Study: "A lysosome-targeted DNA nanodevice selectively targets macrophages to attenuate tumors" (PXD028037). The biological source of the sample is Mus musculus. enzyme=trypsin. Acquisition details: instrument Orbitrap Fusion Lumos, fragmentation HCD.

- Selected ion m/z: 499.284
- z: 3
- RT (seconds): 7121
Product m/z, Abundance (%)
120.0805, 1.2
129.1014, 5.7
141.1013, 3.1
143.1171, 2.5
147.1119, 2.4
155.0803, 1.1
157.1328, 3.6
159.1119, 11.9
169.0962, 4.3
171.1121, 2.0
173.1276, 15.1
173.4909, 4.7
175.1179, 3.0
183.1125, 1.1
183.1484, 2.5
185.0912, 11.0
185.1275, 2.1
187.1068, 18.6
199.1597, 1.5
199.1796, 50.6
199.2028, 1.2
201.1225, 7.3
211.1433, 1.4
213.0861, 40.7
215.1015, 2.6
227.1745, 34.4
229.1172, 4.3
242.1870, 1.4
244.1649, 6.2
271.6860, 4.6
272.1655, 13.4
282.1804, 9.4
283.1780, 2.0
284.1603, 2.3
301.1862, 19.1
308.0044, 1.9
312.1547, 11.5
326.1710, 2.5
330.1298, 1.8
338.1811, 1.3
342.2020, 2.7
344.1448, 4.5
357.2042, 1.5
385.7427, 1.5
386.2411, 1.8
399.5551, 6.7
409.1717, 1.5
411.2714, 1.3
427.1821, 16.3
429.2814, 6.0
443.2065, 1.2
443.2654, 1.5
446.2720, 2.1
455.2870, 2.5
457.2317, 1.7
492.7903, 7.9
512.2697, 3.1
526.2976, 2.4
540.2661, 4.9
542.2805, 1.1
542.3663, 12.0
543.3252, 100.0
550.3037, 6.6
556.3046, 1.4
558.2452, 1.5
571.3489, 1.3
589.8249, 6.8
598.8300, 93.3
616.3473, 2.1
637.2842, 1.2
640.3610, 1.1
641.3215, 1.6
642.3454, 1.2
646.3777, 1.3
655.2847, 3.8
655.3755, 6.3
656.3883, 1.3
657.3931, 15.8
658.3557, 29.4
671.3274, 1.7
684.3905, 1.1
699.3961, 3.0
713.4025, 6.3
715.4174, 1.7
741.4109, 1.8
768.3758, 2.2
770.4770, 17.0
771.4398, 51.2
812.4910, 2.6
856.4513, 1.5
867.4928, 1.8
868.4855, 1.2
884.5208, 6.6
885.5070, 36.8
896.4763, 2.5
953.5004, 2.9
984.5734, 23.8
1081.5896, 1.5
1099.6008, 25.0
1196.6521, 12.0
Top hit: VSLPDVDLDLKGPK
How sure: very strong
Next best: none close
Molecular formula: C67H114N16O22; Monoisotopic mass: 1494.8294 Da; Share of listed intensity explained: 58%; From protein: AHNAK nucleoprotein (Ahnak, E9Q616); Protein positions: 1066-1079; Neutral mass: 1494.830 Da; Residues the ladder does not order: V1-S2
Peak annotations: y1-H2O 129.10, y1 147.11, internal-GP 155.08, a2 159.11, b2-H2O 169.10, internal-SL-CO 173.13, internal-SL-H2O 183.11, internal-LP-CO 183.15, internal-PD-CO 185.09, b2 187.11, internal-SL 201.12, internal-LP 211.14, internal-PD 213.09, internal-DV 215.10, internal-DL 229.12, internal-LK 242.19, y2 244.16, y5²⁺ 271.69, b3-H2O 282.18, y3-H2O 283.18, y3-NH3 284.16, y3 301.19, internal-PDV 312.15, internal-LPD 326.17, internal-DVD 330.13, internal-LDL 342.20, internal-DLD 344.14, y7²⁺ 385.74, y11³⁺ 399.56, y4-H2O 411.27, internal-PDVD 427.18, y4 429.28, internal-DLDL 457.23, y9²⁺ 492.79, b5 512.27, internal-PDVDL 540.27, y5 542.37, y10²⁺ 550.30, b11-NH3²⁺ 589.82, y11²⁺ 598.83, y6-NH3 640.36, y12²⁺ 655.38, y6 657.39, y7 770.48, y8-H2O 867.49, y8-NH3 868.49, y8 885.51, y9 984.57, y10-H2O 1081.59, y10 1099.60, y11 1196.65
Probable co-eluting peptide: LLIDPASLR, 2+, precursor 499.31. Ions: y1 175.12, b2 227.17, y4 446.27, b4 455.29, y5 543.33, y6 658.36, y7 771.44, y8 884.52